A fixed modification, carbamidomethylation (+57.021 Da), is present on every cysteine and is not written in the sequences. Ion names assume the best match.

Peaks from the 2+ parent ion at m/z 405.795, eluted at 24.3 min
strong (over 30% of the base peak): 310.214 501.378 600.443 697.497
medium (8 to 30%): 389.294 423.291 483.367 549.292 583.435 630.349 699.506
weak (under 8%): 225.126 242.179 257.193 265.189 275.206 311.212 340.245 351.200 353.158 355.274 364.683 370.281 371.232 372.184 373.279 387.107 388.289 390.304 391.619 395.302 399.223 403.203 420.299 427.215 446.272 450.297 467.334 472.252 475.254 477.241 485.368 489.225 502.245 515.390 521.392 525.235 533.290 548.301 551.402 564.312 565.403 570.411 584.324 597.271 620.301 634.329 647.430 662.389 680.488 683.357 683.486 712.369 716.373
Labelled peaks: 275.206 [y2] | 388.289 [y3] | 501.378 [y4] | 600.443 [y5] | 697.497 [y6] | 310.214 [b3] | 423.291 [b4] | 370.281 [y3-H2O] | 483.367 [y4-H2O] | 395.302 [a4]
Leading candidate: LPVLIKK (0.95)
Mods: none; Molecular formula: C40H75N9O8; Monoisotopic mass: 809.5739 Da; Stretches of unproven order: none

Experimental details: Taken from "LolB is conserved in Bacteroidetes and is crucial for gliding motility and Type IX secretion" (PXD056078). The sample originates from Flavobacterium johnsoniae. The peptides come from proteins digested with trypsin. Recorded on timsTOF Pro.